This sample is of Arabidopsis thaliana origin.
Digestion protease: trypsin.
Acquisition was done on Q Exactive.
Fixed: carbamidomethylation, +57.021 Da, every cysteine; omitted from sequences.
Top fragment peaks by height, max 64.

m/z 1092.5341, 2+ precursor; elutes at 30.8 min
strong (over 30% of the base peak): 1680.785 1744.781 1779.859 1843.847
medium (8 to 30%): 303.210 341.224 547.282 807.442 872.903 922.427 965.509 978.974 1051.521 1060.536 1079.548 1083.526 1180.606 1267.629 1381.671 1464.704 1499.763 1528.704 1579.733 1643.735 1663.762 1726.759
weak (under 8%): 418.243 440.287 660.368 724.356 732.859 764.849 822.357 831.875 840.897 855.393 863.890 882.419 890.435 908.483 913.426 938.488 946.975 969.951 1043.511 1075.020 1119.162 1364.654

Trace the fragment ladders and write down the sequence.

For the precursor at m/z 1092.5341 in charge state 2+, the neutral mass is 2183.054 Da.

y series, C-terminal residue first, counted from water plus a proton (19.018):
y2 303.210: +284.192 = possibly K + R (order not shown)
y3 418.243: +115.033 = D
y4 547.282: +129.039 = E
y5 660.368: +113.086 = L/I
y6 807.442: +147.074 = F
y7 908.483: +101.041 = T
y8 965.509: +57.026 = G
y9 1079.548: +114.039 = N
y10 1180.606: +101.058 = T
y11 1267.629: +87.023 = S
y12 1381.671: +114.042 = N
y13 1528.704: +147.033 = M(+15.99)
y14 1643.735: +115.031 = D
y15 1744.781: +101.046 = T
y16 1843.847: +99.066 = V
Whole peptide (MH+) minus the last y ion: 340.21 = unidentified residues

b series, read from the N-terminus, beginning at a proton (1.007):
b? 341.224: +340.217 = unidentified residues
b? 440.287: +99.063 = V

From these steps alone: [340.217]VTDM[+15.9949]NSTNGTFLED[284.192]. L = Leu or Ile.

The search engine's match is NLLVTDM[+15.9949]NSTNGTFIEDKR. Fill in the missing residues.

NLL weighs 340.211, for the gap of 340.217.
KR weighs 284.196, for the gap of 284.192.
Its calculated mass is 2183.053 Da, and the precursor gives 2183.054.

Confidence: confident
Interpreted peaks: [(303.210, "y2"), (341.224, "b3"), (418.243, "y3"), (440.287, "b4"), (547.282, "y4"), (660.368, "y5"), (732.859, "y13-CH4SO^2"), (764.849, "y13^2"), (807.442, "y6"), (840.897, "y15-CH4SO^2"), (863.890, "y15-H2O^2"), (872.903, "y15^2"), (890.435, "y16-CH4SO^2"), (908.483, "y7"), (913.426, "y16-H2O^2"), (922.427, "y16^2"), (946.975, "y17-CH4SO^2"), (965.509, "y8"), (969.951, "y17-H2O^2"), (978.974, "y17^2"), (1060.536, "precursor-CH4SO^2"), (1079.548, "y9"), (1083.526, "precursor-H2O^2"), (1180.606, "y10"), (1267.629, "y11"), (1364.654, "y12-NH3"), (1381.671, "y12"), (1464.704, "y13-CH4SO"), (1528.704, "y13"), (1579.733, "y14-CH4SO"), (1643.735, "y14"), (1680.785, "y15-CH4SO"), (1726.759, "y15-H2O"), (1744.781, "y15"), (1779.859, "y16-CH4SO"), (1843.847, "y16")]